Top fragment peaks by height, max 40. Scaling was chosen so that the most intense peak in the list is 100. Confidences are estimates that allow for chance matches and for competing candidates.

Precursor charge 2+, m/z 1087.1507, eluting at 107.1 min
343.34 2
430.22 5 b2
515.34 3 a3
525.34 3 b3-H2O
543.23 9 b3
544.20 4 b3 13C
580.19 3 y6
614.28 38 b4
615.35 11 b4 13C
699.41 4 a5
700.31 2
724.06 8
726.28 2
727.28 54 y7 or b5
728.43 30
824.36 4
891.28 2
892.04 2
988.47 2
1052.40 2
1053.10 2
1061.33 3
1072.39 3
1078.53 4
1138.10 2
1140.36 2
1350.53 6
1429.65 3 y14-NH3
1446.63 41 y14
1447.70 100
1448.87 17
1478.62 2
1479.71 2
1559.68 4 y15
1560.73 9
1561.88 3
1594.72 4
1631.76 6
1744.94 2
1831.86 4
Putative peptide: [TMT6plex]-LSLALPPLTLTPFPGPGPR - 0.90
PTMs: a TMT 6/10/11-plex tag on the N-terminus | Formula: C101[13C]4H170N23[15N]O25 | Calculated mass: 2172.2874 Da | Explained intensity: 44% | Source protein: Serine/threonine-protein kinase LMTK3 (Lmtk3, Q5XJV6) | Residues: 1202-1220 | Species: Mus musculus

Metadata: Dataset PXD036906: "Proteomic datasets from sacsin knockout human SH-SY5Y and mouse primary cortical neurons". Sampled organism(s): Mus musculus. For digestion, trypsin was used. MS2 fragmentation method: CID. Expect fragment mass errors of up to 0.5 m/z.